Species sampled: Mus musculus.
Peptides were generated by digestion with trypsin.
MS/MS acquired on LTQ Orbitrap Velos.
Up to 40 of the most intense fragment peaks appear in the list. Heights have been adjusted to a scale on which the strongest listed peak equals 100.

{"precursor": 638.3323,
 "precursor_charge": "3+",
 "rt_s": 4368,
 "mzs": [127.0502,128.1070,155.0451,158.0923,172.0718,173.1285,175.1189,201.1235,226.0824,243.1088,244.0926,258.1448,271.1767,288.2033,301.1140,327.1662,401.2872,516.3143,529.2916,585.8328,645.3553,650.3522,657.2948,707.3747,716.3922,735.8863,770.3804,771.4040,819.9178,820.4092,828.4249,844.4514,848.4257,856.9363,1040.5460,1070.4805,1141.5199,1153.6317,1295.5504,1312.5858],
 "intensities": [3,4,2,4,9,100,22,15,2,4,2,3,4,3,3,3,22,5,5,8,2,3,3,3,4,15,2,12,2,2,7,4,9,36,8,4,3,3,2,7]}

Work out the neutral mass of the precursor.
Taking the proton mass 1.00728 off the m/z and then multiplying by 3 gives 1911.975 Da.

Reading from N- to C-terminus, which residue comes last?
Arginine, written R.

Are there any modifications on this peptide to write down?
No.

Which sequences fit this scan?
{"SLGNAGNEIGRQAEDIIR": "99%"}

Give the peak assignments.
* 175.12 = y1
* 288.20 = y2
* 401.29 = y3
* 516.31 = y4
* 645.36 = y5
* 716.39 = y6
* 844.45 = y7
* 529.29 = y9^2
* 585.83 = y10^2
* 650.35 = y11^2
* 707.37 = y12^2
* 735.89 = y13^2
* 771.40 = y14^2
* 828.42 = y15^2
* 856.94 = y16^2
* 201.12 = b2
* 258.14 = b3
* 158.09 = y1-17
* 271.18 = y2-17
* 1040.55 = y9-17
* 1153.63 = y10-17
* 819.92 = y15-17^2
* 848.43 = y16-17^2
* 173.13 = a2
* 172.07 = int GN
* 226.08 = int NE-18
* 243.11 = int GNA
* 244.09 = int NE
* 301.11 = int GNE